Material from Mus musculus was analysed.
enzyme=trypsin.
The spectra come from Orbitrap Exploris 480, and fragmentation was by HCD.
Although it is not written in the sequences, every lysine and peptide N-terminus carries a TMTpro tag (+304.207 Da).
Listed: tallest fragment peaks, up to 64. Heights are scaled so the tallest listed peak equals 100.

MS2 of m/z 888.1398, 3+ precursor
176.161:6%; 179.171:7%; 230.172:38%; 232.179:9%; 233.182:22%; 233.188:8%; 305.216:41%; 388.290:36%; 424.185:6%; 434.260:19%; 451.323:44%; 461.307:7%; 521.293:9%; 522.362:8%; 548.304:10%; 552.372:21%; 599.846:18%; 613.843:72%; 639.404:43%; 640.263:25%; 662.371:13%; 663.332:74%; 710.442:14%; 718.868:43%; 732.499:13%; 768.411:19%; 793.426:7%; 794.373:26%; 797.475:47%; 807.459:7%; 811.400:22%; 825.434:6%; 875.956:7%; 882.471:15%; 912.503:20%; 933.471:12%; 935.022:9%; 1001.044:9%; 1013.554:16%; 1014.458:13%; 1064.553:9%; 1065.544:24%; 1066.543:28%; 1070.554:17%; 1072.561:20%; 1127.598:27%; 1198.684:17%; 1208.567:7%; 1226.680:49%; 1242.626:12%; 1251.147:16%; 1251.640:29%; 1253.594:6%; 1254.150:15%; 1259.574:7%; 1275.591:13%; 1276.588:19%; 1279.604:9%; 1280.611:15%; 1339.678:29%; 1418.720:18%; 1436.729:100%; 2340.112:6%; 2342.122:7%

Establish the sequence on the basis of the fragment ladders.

The neutral mass calculated from the precursor m/z 888.1398 and charge 3+ is 2661.398 Da.

The y-ion series, read from the C-terminus, with a start of 19.018 (water plus a proton):
y1 451.323: +432.305 = K(+304.21)
y2 552.372: +101.049 = T
y3 639.404: +87.032 = S
y4 710.442: +71.038 = A
y5 797.475: +87.033 = S
y6 912.503: +115.028 = D
y7 1013.554: +101.051 = T
y8 1127.598: +114.044 = N
y9 1242.626: +115.028 = D
y10 1339.678: +97.052 = P
y11 1436.729: +97.051 = P
MH+ - last y ion: 1225.68 = a stretch that the mass alone does not identify

b ions, from the N-terminus, starting at a proton (1.007):
b1 434.260: +433.253 = E with the terminal +304.21
b2 548.304: +114.044 = N
b3 663.332: +115.028 = D
b4 794.373: +131.041 = M
b5 1226.680: +432.307 = K(+304.21)

Peptide matched to the spectrum: ENDMKPPDNTDSASTK, computed mass 2661.374 Da.

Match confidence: secure
Peaks accounted for:
cleaved tag	305.216
internal PPDN	424.185
b1	434.260
y1	451.323
b2	548.304
y2	552.372
b5^2+	613.843
y3	639.404
internal PPDNTD	640.263
b6^2+	662.371
b3	663.332
y4	710.442
y11^2+	718.868
b8^2+	768.411
internal NDMK	793.426
b4	794.373
y5	797.475
b9^2+	825.434
b10^2+	875.956
p-NH3^3+	882.471
y6	912.503
b11^2+	933.471
y12^2+	935.022
y7	1013.554
y8	1127.598
a5	1198.684
b5	1226.680
y9	1242.626
y10	1339.678
y11-H2O	1418.720
y11	1436.729